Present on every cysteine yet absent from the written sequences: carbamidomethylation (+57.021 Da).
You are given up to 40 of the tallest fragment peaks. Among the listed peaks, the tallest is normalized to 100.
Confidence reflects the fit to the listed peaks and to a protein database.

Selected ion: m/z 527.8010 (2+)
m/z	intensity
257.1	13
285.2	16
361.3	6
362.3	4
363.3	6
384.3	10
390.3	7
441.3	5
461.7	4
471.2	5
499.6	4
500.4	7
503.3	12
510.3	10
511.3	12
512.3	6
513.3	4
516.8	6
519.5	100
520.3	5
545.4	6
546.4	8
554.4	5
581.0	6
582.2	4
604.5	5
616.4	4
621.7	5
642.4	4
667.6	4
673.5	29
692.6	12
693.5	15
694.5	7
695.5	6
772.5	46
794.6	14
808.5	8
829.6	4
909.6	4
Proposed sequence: GGFTFAILTK [99%]
Modified residues: none; Chemical formula: C51H79N11O13; Monoisotopic mass: 1053.5859 Da; Error: +1.5 ppm; Explained intensity: 9%; Cleavages seen: 3 of 9; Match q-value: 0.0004; From protein: Amidophosphoribosyltransferase (purF, P65831); Precursor neutral mass: 1053.587 Da; Order not fixed by the main ion series: G1-T4, A6-I7, L8-K10
Fragment ions: 361.3 = y3 +LTK, 545.4 = y5 +AI, 692.6 = y6 +F, 363.3 = b4, 510.3 = b5 +F

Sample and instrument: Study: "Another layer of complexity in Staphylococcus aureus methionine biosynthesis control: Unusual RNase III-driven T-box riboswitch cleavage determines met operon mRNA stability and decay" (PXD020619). Sample source (organism): Staphylococcus aureus subsp. aureus str. Newman. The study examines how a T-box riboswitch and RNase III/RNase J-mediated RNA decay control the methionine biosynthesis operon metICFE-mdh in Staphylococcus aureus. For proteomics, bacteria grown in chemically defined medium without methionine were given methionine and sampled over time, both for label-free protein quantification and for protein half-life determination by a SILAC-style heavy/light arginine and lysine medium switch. Sample details: strain: Newman; material: cells; medium: chemically defined medium without methionine; treatment: methionine addition after methionine deprivation; dose: 10 mM methionine; time: 60 min after methionine addition; method: Orbitrap Elite, label-free. Digestion enzyme: trypsin. Spectra were acquired by CID fragmentation. The fragment scans are low resolution (about ±0.5 m/z).